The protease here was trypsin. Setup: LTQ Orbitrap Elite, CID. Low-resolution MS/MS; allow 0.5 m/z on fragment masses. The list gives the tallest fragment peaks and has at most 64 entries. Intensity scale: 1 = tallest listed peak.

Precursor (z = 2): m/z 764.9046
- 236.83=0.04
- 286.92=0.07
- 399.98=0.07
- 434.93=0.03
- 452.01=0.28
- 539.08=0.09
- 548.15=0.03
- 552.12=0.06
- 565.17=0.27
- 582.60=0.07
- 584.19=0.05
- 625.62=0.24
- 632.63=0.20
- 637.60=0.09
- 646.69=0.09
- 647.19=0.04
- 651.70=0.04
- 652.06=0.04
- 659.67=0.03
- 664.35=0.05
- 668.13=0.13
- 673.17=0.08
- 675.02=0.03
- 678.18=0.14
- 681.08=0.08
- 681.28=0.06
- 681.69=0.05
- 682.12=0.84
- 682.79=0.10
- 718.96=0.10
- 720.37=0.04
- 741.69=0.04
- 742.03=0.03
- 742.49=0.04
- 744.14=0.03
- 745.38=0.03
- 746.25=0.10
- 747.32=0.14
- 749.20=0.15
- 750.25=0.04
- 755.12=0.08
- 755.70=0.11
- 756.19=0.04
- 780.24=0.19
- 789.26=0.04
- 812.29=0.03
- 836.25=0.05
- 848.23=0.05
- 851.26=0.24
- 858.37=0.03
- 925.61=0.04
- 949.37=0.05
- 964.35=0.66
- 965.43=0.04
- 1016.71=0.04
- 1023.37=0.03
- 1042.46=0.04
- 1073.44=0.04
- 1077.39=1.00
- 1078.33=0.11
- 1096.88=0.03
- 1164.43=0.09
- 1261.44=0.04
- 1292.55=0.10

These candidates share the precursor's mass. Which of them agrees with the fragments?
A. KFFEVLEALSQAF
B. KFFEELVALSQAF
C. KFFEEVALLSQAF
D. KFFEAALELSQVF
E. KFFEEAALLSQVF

KFFEEVALLSQAF, option C. Tally of matched b and y ions: 13 for A, 14 for B, 18 for C, 3 for D and 5 for E.

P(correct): 99%
Marked peaks:
y2 236.83
y4-NH3 434.93
y4 452.01
b9++ 539.08
y5-NH3 548.15
b4 552.12
y5 565.17
b11++ 646.69
y6 678.18
b5 681.08
b12++ 682.12
y7 749.20
y7 isotope 750.25
p-H2O++ 755.70
b6 780.24
y8 848.23
b7 851.26
b8 964.35
b8 isotope 965.43
b9 1077.39
b9 isotope 1078.33
b10 1164.43
b11 1292.55